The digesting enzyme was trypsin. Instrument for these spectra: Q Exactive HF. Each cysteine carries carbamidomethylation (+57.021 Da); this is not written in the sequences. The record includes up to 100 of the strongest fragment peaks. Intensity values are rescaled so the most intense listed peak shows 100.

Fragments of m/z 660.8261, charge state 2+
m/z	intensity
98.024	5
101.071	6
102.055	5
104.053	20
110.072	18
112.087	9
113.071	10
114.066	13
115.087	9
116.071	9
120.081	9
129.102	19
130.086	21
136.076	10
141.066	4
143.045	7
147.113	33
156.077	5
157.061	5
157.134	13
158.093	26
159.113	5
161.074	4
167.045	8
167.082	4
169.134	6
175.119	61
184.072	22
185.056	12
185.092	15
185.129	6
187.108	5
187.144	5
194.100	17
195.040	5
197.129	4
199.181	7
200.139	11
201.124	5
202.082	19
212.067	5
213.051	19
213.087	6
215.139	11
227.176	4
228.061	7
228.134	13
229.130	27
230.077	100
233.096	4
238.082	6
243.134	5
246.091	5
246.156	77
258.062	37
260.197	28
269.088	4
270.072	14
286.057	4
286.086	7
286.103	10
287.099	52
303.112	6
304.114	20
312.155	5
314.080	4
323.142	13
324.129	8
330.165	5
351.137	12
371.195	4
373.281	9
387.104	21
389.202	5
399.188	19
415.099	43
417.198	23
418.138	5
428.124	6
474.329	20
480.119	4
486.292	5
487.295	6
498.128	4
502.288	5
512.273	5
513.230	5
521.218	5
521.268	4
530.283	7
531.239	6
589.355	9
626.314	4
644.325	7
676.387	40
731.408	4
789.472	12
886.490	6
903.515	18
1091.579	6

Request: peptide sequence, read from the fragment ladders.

The precursor is at m/z 660.8261, its charge is 2+, and its neutral mass is 1319.638 Da.

y-ion series, C-terminus onward, starting at 19.018 (water plus a proton):
y1 147.113: +128.095 = K
y2 260.197: +113.084 = L/I
y3 373.281: +113.084 = L/I
y4 474.329: +101.048 = T
y5 589.355: +115.026 = D
y6 676.387: +87.032 = S
y7 789.472: +113.085 = L/I
y8 903.515: +114.043 = N
y10 1091.579: +188.064 = a gap that may be G + M, or S + T (this step gives no order)
Mass difference, last y ion to MH+: 229.07 = a gap that may be D + N (this step gives no order)

b series | from N-terminus | start H+ (1.007):
b2 230.077: +229.070 = a gap that may be D + N (this step gives no order)
b3 287.099: +57.022 = G
b4 418.138: +131.039 = M

That gives [229.070]GMNLSDTLLK; these steps do not settle the rest. Leu and Ile weigh the same, so both are written L.

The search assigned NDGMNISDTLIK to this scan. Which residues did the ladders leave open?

229.070 Da is ND, whose residues add up to 229.070.
Whole peptide: calculated 1319.639 Da, measured 1319.638.

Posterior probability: 0.99
Peak labels: 104.053 immonium M; 129.102 y1-H2O; 130.086 y1-NH3; 147.113 y1; 202.082 a2; 212.067 b2-H2O; 213.051 b2-NH3; 230.077 b2; 260.197 y2; 269.088 b3-H2O; 270.072 b3-NH3; 286.103 int(SDT-H2O); 287.099 b3; 303.112 int(GMN); 304.114 int(SDT); 312.155 int(DTL-H2O); 330.165 int(DTL); 373.281 y3; 417.198 int(ISDT); 418.138 b4; 474.329 y4; 589.355 y5; 676.387 y6; 789.472 y7; 886.490 y8-NH3; 903.515 y8; 1091.579 y10